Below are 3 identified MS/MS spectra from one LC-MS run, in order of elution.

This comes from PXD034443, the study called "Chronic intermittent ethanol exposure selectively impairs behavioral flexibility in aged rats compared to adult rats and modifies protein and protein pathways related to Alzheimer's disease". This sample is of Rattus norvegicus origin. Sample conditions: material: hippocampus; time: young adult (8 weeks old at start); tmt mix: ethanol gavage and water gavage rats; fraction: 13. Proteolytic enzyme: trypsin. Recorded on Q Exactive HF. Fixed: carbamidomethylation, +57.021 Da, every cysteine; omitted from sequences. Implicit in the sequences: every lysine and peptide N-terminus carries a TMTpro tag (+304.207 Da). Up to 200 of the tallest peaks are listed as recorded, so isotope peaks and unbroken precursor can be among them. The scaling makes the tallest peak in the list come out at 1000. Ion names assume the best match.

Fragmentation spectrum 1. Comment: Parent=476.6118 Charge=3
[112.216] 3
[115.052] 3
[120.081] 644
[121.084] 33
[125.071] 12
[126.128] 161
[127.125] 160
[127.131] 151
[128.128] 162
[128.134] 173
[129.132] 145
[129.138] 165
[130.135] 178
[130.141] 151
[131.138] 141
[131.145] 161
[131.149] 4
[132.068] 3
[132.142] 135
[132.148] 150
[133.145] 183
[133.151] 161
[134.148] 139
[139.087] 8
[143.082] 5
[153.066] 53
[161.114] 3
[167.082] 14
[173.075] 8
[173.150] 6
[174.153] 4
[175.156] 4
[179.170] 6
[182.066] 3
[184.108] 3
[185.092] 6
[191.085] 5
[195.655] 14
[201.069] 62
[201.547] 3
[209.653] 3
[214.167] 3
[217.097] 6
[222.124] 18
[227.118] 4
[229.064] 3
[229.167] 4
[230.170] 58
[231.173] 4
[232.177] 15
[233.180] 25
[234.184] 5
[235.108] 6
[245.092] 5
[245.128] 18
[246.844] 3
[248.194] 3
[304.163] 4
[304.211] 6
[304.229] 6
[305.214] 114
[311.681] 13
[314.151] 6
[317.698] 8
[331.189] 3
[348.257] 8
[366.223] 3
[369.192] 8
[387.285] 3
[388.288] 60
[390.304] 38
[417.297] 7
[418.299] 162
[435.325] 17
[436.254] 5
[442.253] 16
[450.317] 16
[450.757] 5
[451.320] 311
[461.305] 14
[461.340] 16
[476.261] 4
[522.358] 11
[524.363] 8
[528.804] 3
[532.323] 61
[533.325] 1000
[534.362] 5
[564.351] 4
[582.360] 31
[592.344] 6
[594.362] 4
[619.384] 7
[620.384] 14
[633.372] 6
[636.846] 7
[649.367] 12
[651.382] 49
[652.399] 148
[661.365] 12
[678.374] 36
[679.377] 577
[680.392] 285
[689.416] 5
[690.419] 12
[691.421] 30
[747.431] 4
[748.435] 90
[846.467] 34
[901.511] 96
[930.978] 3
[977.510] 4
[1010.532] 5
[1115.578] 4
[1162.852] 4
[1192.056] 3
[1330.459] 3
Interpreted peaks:
451.320	y1
582.360	y2
651.382	y3
748.435	y4
1010.532	y6
418.299	b1
533.325	b2
680.392	b3
846.467	b5
977.510	b6
564.351	y2-H2O
633.372	y3-H2O
390.304	a1
652.399	a3
139.087	internal PS[-18.0106]-CO
167.082	internal PS[-18.0106]
173.075	internal S[-18.0106]M-CO
201.069	internal S[-18.0106]M
245.128	internal FP
314.151	internal FPS[-18.0106]
120.081	imm(F)
305.214	tag ion
126.128	tag reporter
127.125	tag reporter
127.131	tag reporter
128.128	tag reporter
128.134	tag reporter
129.132	tag reporter
129.138	tag reporter
130.135	tag reporter
130.141	tag reporter
131.138	tag reporter
131.145	tag reporter
131.149	tag reporter
132.142	tag reporter
132.148	tag reporter
133.145	tag reporter
133.151	tag reporter
134.148	tag reporter
121.084	imm(F) 13C
ID: LDFPS[-18.0106]MK (90%)

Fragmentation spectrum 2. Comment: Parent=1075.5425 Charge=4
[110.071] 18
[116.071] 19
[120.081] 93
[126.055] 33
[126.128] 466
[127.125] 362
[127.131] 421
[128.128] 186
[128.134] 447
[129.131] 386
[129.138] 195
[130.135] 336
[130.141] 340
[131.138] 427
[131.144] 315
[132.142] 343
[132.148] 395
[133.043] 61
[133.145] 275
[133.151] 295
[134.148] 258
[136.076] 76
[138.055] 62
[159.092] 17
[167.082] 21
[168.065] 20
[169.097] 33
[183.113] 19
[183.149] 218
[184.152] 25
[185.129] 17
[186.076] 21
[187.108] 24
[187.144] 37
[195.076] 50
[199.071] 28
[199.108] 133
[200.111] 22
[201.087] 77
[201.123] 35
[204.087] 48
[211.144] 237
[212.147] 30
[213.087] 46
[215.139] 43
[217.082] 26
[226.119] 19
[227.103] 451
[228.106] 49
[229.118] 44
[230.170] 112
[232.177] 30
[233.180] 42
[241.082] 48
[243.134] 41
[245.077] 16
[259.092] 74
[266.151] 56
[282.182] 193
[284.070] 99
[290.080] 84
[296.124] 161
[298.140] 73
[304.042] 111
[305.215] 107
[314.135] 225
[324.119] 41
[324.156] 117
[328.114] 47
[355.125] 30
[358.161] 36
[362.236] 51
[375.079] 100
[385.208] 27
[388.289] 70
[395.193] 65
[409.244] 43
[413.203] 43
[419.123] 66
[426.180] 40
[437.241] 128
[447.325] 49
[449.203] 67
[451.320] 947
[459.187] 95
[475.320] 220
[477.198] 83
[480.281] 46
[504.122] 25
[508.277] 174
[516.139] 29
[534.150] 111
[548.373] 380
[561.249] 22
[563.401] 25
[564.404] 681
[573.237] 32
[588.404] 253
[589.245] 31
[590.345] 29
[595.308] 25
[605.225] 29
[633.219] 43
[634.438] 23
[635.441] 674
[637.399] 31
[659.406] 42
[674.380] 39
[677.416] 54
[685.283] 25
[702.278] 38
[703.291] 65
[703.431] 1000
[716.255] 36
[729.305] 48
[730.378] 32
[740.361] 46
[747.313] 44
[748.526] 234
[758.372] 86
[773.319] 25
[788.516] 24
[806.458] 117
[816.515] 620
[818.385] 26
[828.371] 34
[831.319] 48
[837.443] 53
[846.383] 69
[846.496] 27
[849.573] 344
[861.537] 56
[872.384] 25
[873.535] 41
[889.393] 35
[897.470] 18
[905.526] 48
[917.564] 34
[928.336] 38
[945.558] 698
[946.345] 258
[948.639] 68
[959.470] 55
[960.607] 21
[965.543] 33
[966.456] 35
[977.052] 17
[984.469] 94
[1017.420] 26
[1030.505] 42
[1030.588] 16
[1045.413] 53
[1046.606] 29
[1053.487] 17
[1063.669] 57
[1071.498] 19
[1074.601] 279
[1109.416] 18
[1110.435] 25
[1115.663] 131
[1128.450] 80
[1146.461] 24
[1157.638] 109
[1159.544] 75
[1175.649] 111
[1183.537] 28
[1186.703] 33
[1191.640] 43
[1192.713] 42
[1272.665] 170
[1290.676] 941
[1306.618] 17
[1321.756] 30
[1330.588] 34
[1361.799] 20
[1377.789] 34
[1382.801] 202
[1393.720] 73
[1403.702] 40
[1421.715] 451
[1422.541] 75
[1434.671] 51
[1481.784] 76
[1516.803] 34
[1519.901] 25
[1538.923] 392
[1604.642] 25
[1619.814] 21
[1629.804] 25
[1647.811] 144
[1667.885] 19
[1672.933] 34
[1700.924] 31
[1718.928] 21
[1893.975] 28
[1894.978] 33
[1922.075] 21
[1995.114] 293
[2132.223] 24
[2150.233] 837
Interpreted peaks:
451.320	y1
564.404	y2
635.441	y3
748.526	y4
849.573	y5
948.639	y6
1063.669	y7
1192.713	y8
1321.756	y9
1481.784	y10
1667.885	y12
1893.975	y14
362.236	b1
475.320	b2
588.404	b3
703.431	b4
816.515	b5
945.558	b6
1175.649	b8
1290.676	b9
1421.715	b10
1647.811	b12
1157.638	b8-H2O
1272.665	b9-H2O
1403.702	b10-H2O
1629.804	b12-H2O
447.325	a2
788.516	a5
917.564	a6
1393.720	a10
1619.814	a12
169.097	internal AP
183.113	internal VT-H2O
183.149	internal PL-CO
185.129	internal LA
187.108	internal SV
187.144	internal TL-CO
199.071	internal TD-H2O
199.108	internal PE-CO
201.123	internal VT
211.144	internal PL
215.139	internal TL
217.082	internal TD
227.103	internal PE
229.118	internal LD
241.082	internal EE-H2O
243.134	internal LE
245.077	internal ED
259.092	internal EE
282.182	internal PLA
290.080	internal CE
296.124	internal PES-H2O
298.140	internal APE
314.135	internal PES
324.156	internal PEP
358.161	internal DLE
413.203	internal PESV
419.123	internal CEE
437.241	internal PEPL
477.198	internal PESY
508.277	internal PEPLA
534.150	internal CEED
573.237	internal PESVC
595.308	internal PLAPES
702.278	internal PESVCE
703.291	internal PESYPE
133.043	imm(C(cam))
136.076	imm(Y)
305.215	tag ion
126.128	tag reporter
127.125	tag reporter
127.131	tag reporter
128.128	tag reporter
128.134	tag reporter
129.131	tag reporter
129.138	tag reporter
130.135	tag reporter
130.141	tag reporter
131.138	tag reporter
131.144	tag reporter
132.142	tag reporter
132.148	tag reporter
133.145	tag reporter
133.151	tag reporter
134.148	tag reporter
184.152	internal PL-CO 13C
200.111	internal PE-CO 13C
212.147	internal PL 13C
228.106	internal PE 13C
1894.978	y14 13C
ID: GILDLEETDMPEPLAPESYPESVCEEDVTLALK as its M+1 isotope (99%)

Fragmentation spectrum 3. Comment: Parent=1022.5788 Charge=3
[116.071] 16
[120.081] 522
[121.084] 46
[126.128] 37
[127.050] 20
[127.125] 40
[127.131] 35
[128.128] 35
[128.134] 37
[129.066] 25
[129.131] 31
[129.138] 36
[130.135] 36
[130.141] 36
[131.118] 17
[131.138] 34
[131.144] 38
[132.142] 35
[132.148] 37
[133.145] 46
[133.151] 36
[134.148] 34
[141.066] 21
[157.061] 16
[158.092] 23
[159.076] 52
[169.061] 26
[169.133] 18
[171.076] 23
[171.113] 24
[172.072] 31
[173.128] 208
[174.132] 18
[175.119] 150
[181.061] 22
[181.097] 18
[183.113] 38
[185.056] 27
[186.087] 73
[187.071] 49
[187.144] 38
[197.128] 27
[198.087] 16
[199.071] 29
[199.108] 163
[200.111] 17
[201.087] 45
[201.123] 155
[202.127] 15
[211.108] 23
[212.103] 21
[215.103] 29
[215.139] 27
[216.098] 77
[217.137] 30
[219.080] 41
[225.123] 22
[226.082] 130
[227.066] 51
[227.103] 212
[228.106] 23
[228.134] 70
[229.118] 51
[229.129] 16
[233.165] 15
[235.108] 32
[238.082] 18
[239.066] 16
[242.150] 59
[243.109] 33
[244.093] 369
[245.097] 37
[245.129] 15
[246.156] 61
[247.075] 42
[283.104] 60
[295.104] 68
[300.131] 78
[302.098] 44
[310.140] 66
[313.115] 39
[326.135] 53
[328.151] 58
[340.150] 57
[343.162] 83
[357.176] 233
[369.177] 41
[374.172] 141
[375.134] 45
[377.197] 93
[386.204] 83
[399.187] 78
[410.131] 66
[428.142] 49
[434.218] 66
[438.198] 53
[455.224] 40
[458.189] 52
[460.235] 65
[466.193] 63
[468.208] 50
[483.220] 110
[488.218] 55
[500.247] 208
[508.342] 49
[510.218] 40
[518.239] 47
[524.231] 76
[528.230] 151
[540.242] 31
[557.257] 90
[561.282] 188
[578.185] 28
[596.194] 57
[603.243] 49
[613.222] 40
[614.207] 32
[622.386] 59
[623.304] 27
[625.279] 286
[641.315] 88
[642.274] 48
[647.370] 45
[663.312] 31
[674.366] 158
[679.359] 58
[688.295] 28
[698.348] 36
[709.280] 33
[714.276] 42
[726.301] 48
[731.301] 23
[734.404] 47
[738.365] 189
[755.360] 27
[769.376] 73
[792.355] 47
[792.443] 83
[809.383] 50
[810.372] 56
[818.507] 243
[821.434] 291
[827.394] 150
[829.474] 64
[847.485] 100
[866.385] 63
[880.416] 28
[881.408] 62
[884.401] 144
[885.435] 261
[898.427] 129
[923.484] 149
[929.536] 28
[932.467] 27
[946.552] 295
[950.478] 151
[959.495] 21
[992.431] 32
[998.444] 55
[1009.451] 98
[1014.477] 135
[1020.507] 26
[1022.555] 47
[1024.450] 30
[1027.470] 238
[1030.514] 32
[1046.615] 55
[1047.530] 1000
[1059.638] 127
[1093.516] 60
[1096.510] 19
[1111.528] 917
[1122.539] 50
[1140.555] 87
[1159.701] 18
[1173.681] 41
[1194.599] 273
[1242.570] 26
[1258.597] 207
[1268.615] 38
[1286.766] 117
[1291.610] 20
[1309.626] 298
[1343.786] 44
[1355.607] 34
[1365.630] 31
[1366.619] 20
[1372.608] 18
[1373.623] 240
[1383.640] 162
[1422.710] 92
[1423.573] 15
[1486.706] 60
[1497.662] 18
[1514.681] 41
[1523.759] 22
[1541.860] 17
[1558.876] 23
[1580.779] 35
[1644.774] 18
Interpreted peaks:
508.342	y2
622.386	y3
818.507	y5
1046.615	y7
1159.701	y8
647.370	b4
734.404	b5
847.485	b6
946.552	b7
1059.638	b8
1173.681	b9
1286.766	b10
1343.786	b11
1558.876	b14
929.536	y6-H2O
829.474	b6-H2O
1541.860	b14-NH3
120.081	imm(F)
126.128	tag reporter
127.125	tag reporter
127.131	tag reporter
128.128	tag reporter
128.134	tag reporter
129.131	tag reporter
129.138	tag reporter
130.135	tag reporter
130.141	tag reporter
131.138	tag reporter
131.144	tag reporter
132.142	tag reporter
132.148	tag reporter
133.145	tag reporter
133.151	tag reporter
134.148	tag reporter
121.084	imm(F) 13C
ID: DGAVSLVINLGSGAFEAIVEPVNGK as its M+1 isotope (90%)